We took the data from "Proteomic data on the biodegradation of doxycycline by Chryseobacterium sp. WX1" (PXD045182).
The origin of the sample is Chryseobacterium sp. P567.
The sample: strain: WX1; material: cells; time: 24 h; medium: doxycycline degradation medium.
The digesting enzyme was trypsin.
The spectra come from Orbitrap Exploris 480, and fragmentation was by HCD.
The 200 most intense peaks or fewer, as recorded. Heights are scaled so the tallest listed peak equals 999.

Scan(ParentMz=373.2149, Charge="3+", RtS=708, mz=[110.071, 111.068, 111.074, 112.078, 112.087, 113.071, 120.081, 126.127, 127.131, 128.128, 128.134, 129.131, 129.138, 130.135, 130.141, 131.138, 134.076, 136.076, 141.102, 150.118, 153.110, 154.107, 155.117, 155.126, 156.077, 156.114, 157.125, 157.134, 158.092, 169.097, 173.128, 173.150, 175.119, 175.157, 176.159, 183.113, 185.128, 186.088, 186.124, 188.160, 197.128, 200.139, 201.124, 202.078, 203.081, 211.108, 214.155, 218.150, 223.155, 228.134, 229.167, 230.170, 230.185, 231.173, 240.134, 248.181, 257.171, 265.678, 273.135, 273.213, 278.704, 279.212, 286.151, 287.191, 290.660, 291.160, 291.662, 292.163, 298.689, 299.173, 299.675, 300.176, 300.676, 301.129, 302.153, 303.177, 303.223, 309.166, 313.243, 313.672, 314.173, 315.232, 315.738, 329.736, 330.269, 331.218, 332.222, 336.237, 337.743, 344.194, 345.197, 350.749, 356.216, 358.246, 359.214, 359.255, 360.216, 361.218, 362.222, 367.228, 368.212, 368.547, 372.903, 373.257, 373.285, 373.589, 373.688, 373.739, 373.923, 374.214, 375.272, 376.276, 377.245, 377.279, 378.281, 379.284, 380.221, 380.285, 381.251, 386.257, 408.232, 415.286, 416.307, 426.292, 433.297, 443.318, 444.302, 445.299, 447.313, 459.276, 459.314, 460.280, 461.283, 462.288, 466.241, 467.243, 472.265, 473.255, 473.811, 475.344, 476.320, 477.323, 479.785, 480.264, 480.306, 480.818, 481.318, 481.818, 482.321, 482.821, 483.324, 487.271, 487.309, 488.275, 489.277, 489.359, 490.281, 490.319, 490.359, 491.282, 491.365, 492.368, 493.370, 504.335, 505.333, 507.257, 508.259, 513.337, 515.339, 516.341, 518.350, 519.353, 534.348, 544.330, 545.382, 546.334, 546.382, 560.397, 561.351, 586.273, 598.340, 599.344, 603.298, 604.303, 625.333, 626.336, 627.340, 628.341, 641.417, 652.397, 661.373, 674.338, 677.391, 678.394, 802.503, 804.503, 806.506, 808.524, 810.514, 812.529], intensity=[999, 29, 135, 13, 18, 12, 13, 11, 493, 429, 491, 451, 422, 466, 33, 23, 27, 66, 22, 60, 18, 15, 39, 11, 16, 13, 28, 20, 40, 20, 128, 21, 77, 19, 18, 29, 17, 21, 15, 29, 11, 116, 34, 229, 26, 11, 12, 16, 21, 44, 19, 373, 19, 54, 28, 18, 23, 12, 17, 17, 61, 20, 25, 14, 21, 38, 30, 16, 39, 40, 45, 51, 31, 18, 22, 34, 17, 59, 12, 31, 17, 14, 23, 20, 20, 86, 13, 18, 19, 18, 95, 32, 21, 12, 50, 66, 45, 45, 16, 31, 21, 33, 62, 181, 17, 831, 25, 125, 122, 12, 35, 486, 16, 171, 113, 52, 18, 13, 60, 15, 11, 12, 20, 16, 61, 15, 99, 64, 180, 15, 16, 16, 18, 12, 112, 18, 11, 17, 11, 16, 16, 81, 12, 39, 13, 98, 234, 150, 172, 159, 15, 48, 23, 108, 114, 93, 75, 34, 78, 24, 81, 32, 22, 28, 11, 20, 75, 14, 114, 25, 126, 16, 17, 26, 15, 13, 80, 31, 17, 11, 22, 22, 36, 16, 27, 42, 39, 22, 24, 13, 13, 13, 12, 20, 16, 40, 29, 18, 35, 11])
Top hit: (+229.16)-TIAHYQR
Posterior probability: 0.95
Close rivals: none in contention
Modified residues: a TMT 6/10/11-plex tag on the N-terminus | Error: -1.3 ppm | Matched intensity: 40% | Observed mass: 1116.623 Da | Residues whose order the peaks leave open: none
Assigned peaks: 110.07 (imm H), 111.07 (imm H isotope), 112.08 (imm H 2nd isotope), 112.09 (imm R-NH3), 126.13 (tag reporter), 127.13 (tag reporter), 128.13 (tag reporter), 128.13 (tag reporter), 129.13 (tag reporter), 129.14 (tag reporter), 130.14 (tag reporter), 130.14 (tag reporter), 131.14 (tag reporter), 136.08 (imm Y), 158.09 (y1-NH3), 175.12 (y1), 230.17 (tag ion), 231.17 (tag ion isotope), 286.15 (y2-NH3), 302.15 (y4++), 303.18 (y2), 303.22 (a1), 331.22 (b1), 332.22 (b1 isotope), 408.23 (b5++), 416.31 (a2), 426.29 (b2-H2O), 444.30 (b2), 466.24 (y3), 467.24 (y3 isotope), 472.27 (b6++), 515.34 (b3), 516.34 (b3 isotope), 586.27 (y4-NH3), 603.30 (y4), 604.30 (y4 isotope), 652.40 (b4), 674.34 (y5)